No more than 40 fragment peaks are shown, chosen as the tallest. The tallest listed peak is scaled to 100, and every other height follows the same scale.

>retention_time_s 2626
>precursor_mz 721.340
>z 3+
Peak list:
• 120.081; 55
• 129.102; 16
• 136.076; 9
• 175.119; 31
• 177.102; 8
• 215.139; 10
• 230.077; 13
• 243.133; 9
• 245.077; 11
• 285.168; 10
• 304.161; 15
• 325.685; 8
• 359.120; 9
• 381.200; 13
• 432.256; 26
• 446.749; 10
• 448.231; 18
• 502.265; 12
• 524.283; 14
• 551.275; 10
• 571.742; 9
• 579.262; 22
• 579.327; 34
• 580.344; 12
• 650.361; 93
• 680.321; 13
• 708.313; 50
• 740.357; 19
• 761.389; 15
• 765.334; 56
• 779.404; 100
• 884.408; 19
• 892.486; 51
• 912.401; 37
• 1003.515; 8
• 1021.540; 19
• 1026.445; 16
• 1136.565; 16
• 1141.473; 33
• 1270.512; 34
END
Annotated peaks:
- y_6, 779.404
- y_5, 650.361
- b_6, 765.334
- imm F, 120.081
- y_7, 892.486
- b_5, 708.313
- b_7, 912.401
- b_10, 1270.512
- y_4, 579.327
- b_9, 1141.473
- y_1, 175.119
- y_3, 432.256
- a_7, 884.408
- y_8, 1021.540
- b_3, 448.231
- b_8, 1026.445
- y_9, 1136.565
- y_2, 304.161
- y_6-H2O, 761.389
- y_6-H2O++, 381.200
- internal ND, 230.077
- a_5, 680.321
- y_8-H2O++, 502.265
- internal DE, 245.077
- internal EL-CO, 215.139
- y_7++, 446.749
- b_2, 285.168
- imm Y, 136.076
- internal EL, 243.133
- internal NDE, 359.120
- y_8-H2O, 1003.515
- y_5++, 325.685
ID: RQYMEGFNDELEAFKER
How sure: very likely
Next best: none found
Modified residues: none
Molecular formula: C94H140N26O31S
Calculated mass: 2160.9899 Da
Cleavages seen: 14 of 16
Protein match: Hsp90 co-chaperone Cdc37 (CDC37, Q16543)
Species: Homo sapiens
Measured neutral mass: 2160.998 Da

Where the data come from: Organism: Homo sapiens. MS/MS fragmentation: HCD.